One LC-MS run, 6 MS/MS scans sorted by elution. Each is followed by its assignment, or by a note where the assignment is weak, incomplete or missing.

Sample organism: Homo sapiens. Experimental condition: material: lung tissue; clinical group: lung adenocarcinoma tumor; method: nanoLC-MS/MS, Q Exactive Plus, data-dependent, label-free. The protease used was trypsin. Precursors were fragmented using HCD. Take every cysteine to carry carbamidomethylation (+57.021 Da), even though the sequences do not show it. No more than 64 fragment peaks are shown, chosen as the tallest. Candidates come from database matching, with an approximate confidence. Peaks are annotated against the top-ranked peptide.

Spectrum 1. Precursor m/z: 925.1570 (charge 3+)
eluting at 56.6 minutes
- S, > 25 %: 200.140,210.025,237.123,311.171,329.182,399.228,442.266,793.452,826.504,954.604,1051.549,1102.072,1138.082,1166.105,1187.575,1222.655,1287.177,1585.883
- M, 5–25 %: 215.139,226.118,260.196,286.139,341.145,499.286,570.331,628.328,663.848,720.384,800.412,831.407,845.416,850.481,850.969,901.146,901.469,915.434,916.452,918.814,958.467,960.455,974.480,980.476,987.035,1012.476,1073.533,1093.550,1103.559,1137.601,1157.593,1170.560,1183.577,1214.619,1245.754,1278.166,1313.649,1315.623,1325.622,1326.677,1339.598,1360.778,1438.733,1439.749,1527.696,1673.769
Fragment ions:
  260.196 y2 +LK
  826.504 y7
  954.604 y8 +K
  1245.754 y10 +YK
  1360.778 y11 +D
  1585.883 y13 +PQ
  793.452 y13 2+
  850.481 y14 2+ +N
  987.035 y16 2+ +CI
  1051.549 y17 2+ +E
  1102.072 y18 2+ +T
  1137.601 y19 2+ +A
  1166.105 y20 2+ +G
  1222.655 y21 2+ +L
  1287.177 y22 2+ +E
  901.146 y23 3+ +K
  200.140 b2 +AK
  329.182 b3 +E
  442.266 b4 +L
  499.286 b5 +G
  570.331 b6 +A
  800.412 b8 +TE
  960.455 b9 +C
  1073.533 b10 +I
  1187.575 b11 +N
  1527.696 b14 +PQD
  1093.550 y18-NH3 2+
  1157.593 y20-NH3 2+
  1278.166 y22-H2O 2+
  311.171 b3-H2O
  1170.560 b11-NH3
  1673.769 b15-NH3
  918.814 precursor-H2O 3+
  226.118 internal PQ
  341.145 internal PQD
Shortlist: {"AKELGATECINPQDYKKPIQEVLK as its M+1 isotope": "probable, 90%"}
Neutral mass: 2772.449 Da (M+1 peak)

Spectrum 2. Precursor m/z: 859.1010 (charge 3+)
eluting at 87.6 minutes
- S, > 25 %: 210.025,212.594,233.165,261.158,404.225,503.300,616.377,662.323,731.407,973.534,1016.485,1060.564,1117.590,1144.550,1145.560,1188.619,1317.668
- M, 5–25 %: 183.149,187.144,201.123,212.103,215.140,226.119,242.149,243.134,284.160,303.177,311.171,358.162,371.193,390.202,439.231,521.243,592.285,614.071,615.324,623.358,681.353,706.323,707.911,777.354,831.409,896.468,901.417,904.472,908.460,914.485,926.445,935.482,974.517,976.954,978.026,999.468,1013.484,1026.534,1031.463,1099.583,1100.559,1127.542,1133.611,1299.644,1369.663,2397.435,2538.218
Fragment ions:
  303.177 y2 +QR
  404.225 y3 +T
  503.300 y4 +V
  616.377 y5 +I
  731.407 y6 +D
  973.534 y8 +IE
  1060.564 y9 +S
  1117.590 y10 +G
  1188.619 y11 +A
  1317.668 y12 +E
  261.158 b2 +FL
  390.202 b3 +E
  521.243 b4 +M
  592.285 b5 +A
  706.323 b6 +N
  1016.485 b9 +PNV
  1144.550 b11 +AG
  1099.583 y10-H2O
  1100.559 y10-NH3
  1299.644 y12-H2O
  999.468 b9-NH3
  1369.663 b13-NH3
  233.165 a2
  201.123 internal SI
  212.103 internal NP
  215.140 internal LE-CO
  242.149 internal AGL
  243.134 internal LE
  311.171 internal PNV
  358.162 internal IED
  371.193 internal AGLE
  439.231 internal PNVAG
  1145.560 b11 iso1
Shortlist: {"FLEMANPNVAGLEAGSIEDIVTQR as its M+1 isotope": "probable, 90%"}
Protein match: Microtubule-actin cross-linking factor 1, isoforms 1/2/3/4/5 (MACF1, Q9UPN3)
Residues: 3244-3267
Neutral mass: 2574.281 Da (M+1 peak)

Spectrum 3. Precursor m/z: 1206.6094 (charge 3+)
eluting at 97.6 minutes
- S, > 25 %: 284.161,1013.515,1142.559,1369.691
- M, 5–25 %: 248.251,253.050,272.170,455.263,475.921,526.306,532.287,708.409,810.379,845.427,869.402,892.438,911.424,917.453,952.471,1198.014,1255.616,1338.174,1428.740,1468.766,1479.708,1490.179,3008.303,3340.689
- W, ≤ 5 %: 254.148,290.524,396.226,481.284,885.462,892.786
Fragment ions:
  272.170 y2 +PR
  845.427 y8
  1013.515 y10 +PA
  1142.559 y11 +E
  1369.691 y13 +NL
  1468.766 y14 +V
  810.379 b7
  911.424 b8 +T
  869.402 b16 2+
Shortlist: {"AYANDKFTPSEQ[+0.9840]VEGVVVTLVNLEPAPGFSANPR": "favoured, 80%", "AYANDKFTPSEQVEGVVVTLVNLEPAPGFSANPR as its M+1 isotope": "outside chance, 5%"}
Deamidation and a 13C precursor both add about 1 Da.
Protein match: Cartilage intermediate layer protein 2 (CILP2, Q8IUL8)
Residues: 743-776
Neutral mass: 3616.806 Da

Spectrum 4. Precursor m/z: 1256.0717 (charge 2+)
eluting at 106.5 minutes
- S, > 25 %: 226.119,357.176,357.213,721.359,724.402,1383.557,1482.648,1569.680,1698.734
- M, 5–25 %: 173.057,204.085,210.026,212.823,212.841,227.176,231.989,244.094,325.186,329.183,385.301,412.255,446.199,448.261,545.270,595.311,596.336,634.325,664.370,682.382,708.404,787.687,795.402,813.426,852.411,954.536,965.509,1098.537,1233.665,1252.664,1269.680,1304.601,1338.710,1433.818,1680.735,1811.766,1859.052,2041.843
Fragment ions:
  448.261 y4
  634.325 y6 +GE
  721.359 y7 +S
  852.411 y8 +M
  1383.557 y12
  1482.648 y13 +V
  1569.680 y14 +S
  1811.766 y16 +LE
  2041.843 y18 +TE
  244.094 b3 +AGD
  357.176 b4 +I
  813.426 b8
  329.183 a4
Shortlist: {"AGDIITELESVDDDWMSGELMGK": "secure, 99%"}
Protein match: SH3 domain-containing protein 19 (SH3D19, Q5HYK7)
Residues: 753-775
Neutral mass: 2510.129 Da

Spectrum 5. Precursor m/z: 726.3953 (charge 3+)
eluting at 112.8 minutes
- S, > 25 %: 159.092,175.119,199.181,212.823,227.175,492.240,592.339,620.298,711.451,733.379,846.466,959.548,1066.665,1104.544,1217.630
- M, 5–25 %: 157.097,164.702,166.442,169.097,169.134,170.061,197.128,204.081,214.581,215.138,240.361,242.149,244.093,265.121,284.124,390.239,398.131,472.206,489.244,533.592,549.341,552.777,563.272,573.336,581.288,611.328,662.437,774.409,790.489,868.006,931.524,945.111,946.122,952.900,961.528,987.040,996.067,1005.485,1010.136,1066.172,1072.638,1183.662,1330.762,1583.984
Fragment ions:
  175.119 y1 +R
  492.240 y3 +WM
  620.298 y4 +Q
  733.379 y5 +L
  846.466 y6 +L
  959.548 y7 +L
  1072.638 y8 +L
  931.524 y14 2+
  1005.485 b7
  1104.544 b8 +V
  552.777 b8 2+
  1217.630 b9 +L
  987.040 y15-NH3 2+
  199.181 internal LL-CO
  227.175 internal LL
  242.149 internal LQ
  159.092 Imm-W
Shortlist: {"WQEYRELVLLLLQWMR as its M+1 isotope": "probable, 90%"}
Protein match: Plectin (PLEC, Q15149)
Residues: 418-433
Neutral mass: 2176.164 Da (M+1 peak)

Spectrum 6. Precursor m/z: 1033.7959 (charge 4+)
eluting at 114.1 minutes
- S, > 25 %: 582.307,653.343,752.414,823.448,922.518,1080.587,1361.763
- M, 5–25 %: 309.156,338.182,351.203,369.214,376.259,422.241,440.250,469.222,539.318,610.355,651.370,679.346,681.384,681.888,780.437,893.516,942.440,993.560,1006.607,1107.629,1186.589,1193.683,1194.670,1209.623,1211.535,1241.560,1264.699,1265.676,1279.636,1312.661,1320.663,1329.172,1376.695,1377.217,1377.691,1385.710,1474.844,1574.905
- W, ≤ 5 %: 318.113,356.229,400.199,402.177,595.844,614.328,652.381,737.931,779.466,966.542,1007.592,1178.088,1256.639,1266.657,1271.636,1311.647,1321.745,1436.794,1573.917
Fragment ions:
  338.182 y2 +YR
  469.222 y3 +M
  582.307 y4 +L
  653.343 y5 +A
  752.414 y6 +V
  823.448 y7 +A
  922.518 y8 +V
  993.560 y9 +A
  1080.587 y10 +S
  1193.683 y11 +I
  1264.699 y12 +A
  1361.763 y13 +P
  681.384 y13 2+
  1474.844 y14 +I
  737.931 y14 2+
  1573.917 y15 +V
  356.229 b3 +LNK
  893.516 b8
  1107.629 b10 +IT
  1436.794 b13 +TID
  1186.589 b21 2+
  1279.636 b22 2+ +W
  1329.172 b23 2+ +V
  1385.710 b24 2+ +I
  595.844 b11-H2O 2+
  652.381 b12-H2O 2+
  1178.088 b21-NH3 2+
  1320.663 b23-NH3 2+
  1376.695 b24-H2O 2+
  369.214 internal PAIS
  400.199 internal NWV
  402.177 internal WTN
  440.250 internal PAISA
  539.318 internal PAISAV
  651.370 internal PPETLI
  681.888 y13 2+ iso1
Shortlist: {"LNKPPETLITTIDSSSSWWTNWVIPAISAVAVALMYR as its M+1 isotope": "probable, 90%"}
Protein match: Cytochrome b5 (CYB5A, P00167)
Residues: 92-128
Neutral mass: 4131.154 Da (M+1 peak)